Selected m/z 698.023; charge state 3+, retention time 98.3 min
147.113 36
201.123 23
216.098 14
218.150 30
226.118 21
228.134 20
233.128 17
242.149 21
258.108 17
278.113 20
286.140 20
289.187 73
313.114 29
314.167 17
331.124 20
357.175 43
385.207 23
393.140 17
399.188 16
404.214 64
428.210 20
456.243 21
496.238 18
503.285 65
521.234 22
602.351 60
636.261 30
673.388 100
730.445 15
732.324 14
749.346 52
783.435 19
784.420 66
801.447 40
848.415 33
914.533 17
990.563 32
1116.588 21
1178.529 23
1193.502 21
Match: DKNYDLVQSDIQAVVDAAK (99%)
Modified residues: none | Molecular formula: C90H146N24O33 | Calculated monoisotopic mass: 2091.0484 Da | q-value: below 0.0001 | Protein match: Deoxyribose-phosphate aldolase (deoC, A0A0B6A9R5) | Protein positions: 102-120
Peaks accounted for: y1+ at 147.11; y2-NH3+ at 201.12; internal QS at 216.10; y2+ at 218.15; b2-H2O+ at 226.12; internal VQ at 228.13; internal IQ at 242.15; internal DAA at 258.11; internal NY at 278.11; internal VDA at 286.14; y3+ at 289.19; internal QSD-H2O at 313.11; internal QSD at 331.12; internal DIQ at 357.18; internal AVVD at 385.21; internal NYD at 393.14; y4+ at 404.21; internal DIQA at 428.21; internal DLVQ at 456.24; y5+ at 503.29; b4+ at 521.23; y6+ at 602.35; b5+ at 636.26; y7+ at 673.39; b6-NH3+ at 732.32; b6+ at 749.35; y8-H2O+ at 783.44; y8-NH3+ at 784.42; y8+ at 801.45; b7+ at 848.42; y9+ at 914.53; y11+ at 1116.59; b10+ at 1178.53

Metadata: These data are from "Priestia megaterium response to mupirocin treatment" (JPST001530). Organism(s): Priestia megaterium NBRC 15308 = ATCC 14581. Recorded for this sample: strain: NBRC 15308 (ATCC 14581). Enzyme used for proteolysis: trypsin. Data were collected on Q Exactive.